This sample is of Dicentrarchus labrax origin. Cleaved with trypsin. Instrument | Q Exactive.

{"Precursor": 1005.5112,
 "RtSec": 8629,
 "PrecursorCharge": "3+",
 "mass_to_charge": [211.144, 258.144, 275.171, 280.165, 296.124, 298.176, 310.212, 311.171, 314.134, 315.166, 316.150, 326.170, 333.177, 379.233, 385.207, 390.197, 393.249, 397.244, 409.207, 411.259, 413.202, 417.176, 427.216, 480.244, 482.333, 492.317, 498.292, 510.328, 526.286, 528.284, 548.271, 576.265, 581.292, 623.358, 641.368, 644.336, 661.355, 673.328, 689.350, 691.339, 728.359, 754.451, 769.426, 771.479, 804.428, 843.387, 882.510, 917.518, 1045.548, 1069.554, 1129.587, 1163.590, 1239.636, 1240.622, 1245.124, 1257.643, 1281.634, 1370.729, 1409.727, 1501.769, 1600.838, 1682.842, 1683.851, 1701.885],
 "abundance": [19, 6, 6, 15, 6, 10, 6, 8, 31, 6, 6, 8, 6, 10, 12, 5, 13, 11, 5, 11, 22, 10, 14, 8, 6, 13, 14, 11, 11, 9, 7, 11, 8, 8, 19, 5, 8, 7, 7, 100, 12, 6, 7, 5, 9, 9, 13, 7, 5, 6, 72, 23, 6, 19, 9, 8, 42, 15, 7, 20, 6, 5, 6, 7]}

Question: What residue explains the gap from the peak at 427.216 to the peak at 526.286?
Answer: It works out to 99.070, which fits valine (V) (residue mass 99.068).

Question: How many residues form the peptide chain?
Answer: 26 residues in total.

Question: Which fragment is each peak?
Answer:
y(3) +EGK 333.18
y(4) +F 480.24
y(5) +T 581.29
y(6) +F 728.36
y(7) +D 843.39
y(9) +LI 1069.55
y(11) +PD 1281.63
y(12) +K 1409.73
y(14) +C[+57.0215]L 1682.84
y(20)++ 1163.59
y(21)++ +Y 1245.12
b(2) +LP 211.14
b(4) +TD 427.22
b(5) +V 526.29
b(6) +Y 689.35
y(3)-H2O 315.17
y(3)-NH3 316.15
b(4)-H2O 409.21
a(5) 498.29
a(6) 661.36
int(PTD-H2O) 296.12
int(PVN) 311.17
int(PTD) 314.13
int(PDL) 326.17
int(PTDV) 413.20
int(PTDVY) 576.27
int(PVNYGL) 644.34
y(14) isotope 1683.85

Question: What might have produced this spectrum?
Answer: LPTDVYPVNYGLC[+57.0215]LKPDLIDFTFEGK
P(correct): 0.99